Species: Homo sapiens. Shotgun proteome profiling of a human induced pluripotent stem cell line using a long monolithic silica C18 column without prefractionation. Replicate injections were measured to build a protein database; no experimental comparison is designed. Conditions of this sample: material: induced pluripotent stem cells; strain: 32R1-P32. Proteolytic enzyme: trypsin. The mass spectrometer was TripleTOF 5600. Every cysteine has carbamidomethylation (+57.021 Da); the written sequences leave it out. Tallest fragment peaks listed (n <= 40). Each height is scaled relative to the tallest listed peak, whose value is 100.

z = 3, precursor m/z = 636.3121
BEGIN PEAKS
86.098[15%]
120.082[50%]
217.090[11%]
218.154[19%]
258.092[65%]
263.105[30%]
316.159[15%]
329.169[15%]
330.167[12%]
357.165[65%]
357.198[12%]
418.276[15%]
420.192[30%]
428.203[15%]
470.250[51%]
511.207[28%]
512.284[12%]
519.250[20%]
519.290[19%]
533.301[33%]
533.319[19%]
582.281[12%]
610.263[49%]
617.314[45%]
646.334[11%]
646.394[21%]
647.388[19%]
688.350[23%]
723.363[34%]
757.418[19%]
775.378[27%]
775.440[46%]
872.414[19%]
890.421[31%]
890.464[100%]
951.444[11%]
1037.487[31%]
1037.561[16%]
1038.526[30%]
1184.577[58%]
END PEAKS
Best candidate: (pyro)-QAAPCVLFFDELDSIAK
Reliability: highly likely
PTMs: cyclisation to pyroglutamate on the N-terminus
Elemental formula: C87H131N19O27S
Matched intensity: 44%
Bond coverage: 8 of 16
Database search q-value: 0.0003
Order taken from the database: Q1-C5, V6-L7, S14-I15, A16-K17
Annotation:
- 890.464: y8
- 357.165: int(PCV)
- 470.250: int(PCVL)
- 120.082: imm F
- 775.440: y7
- 723.363: b7
- 533.301: y5
- 511.207: b5
- 646.394: y6
- 757.418: y7-H2O
- 218.154: y2
- 428.203: int(APCV)
- 86.098: imm L/I
- 418.276: y4